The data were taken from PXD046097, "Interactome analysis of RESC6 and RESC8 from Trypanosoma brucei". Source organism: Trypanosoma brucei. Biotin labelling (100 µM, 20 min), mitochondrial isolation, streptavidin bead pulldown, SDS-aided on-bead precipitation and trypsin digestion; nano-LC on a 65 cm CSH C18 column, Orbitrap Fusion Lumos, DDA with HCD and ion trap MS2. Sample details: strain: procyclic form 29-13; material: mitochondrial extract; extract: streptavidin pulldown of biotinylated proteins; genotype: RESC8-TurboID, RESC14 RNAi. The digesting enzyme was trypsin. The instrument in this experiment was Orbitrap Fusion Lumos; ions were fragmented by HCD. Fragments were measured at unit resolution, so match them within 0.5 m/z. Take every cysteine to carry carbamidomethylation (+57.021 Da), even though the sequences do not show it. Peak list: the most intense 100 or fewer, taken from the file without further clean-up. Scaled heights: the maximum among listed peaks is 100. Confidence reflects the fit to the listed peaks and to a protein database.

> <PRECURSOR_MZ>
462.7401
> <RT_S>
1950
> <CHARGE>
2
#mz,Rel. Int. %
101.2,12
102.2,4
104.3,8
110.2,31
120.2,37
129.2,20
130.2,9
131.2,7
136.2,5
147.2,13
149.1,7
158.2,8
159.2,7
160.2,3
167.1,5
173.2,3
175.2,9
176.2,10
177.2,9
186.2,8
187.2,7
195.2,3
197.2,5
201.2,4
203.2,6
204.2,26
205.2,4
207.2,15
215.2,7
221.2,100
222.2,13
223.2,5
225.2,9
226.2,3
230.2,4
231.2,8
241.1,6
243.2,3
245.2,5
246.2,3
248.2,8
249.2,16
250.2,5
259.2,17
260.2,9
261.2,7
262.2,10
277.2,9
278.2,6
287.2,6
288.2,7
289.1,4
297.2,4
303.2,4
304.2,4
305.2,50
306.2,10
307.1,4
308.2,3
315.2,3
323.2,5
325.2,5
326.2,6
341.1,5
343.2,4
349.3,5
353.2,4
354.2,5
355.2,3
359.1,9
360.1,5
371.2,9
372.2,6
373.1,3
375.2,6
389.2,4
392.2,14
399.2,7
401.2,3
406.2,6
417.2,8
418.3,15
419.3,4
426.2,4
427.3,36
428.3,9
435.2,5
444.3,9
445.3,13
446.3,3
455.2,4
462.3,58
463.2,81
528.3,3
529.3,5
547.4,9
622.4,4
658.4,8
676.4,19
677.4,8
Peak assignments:
y(1): 147.2
y(2): 204.2
y(3): 305.2
y(4): 418.3
y(5): 547.4
y(6): 676.4
b(2): 249.2
y(1)-H2O: 129.2
y(2)-H2O: 186.2
y(3)-H2O: 287.2
y(3)-NH3: 288.2
y(5)-H2O: 529.3
y(6)-H2O: 658.4
b(2)-H2O: 231.2
a(2): 221.2
immonium F: 120.2
y(4) iso1: 419.3
y(6) iso1: 677.4
Possible sequences:
1. TFEEITGK	99%
Elemental formula: C41H65N9O15
Theoretical neutral mass: 923.4600 Da
Mass error: +6.1 ppm
Bonds covered: 6 of 7
Protein: Amino acid transporter, putative (Tb08.30P3.120, Q57V81)
Protein positions: 194-201
Protein's organism: Trypanosoma brucei
Precursor neutral mass: 923.466 Da